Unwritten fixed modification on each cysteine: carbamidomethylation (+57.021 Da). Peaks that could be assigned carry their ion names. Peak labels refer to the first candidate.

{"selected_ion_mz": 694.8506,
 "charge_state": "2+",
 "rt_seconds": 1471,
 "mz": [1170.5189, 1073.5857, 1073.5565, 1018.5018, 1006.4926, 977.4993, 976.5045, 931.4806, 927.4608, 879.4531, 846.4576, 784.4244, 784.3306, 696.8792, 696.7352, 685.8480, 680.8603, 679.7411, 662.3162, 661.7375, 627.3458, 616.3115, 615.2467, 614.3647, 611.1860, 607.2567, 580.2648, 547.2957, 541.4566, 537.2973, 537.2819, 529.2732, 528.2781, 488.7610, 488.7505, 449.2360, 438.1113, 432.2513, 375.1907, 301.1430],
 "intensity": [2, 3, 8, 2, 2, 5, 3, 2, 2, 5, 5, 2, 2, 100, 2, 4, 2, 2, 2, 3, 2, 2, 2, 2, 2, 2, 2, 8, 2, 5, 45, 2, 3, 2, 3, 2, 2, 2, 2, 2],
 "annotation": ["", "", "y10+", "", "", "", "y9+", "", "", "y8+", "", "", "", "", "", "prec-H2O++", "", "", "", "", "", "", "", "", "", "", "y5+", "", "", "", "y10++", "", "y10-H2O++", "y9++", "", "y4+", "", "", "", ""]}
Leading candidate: ESVPPSVIMSSQK
ID confidence: 90%
Modifications: none
Elemental formula: C59H101N15O21S
Monoisotopic mass: 1387.7017 Da
Precursor error: -10.8 ppm
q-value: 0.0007
Neutral mass: 1387.687 Da

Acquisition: Sample conditions: organism: Macaca fascicularis; material: sperm. The digest was prepared with trypsin. The mass spectrometer used for acquisition was timsTOF Pro.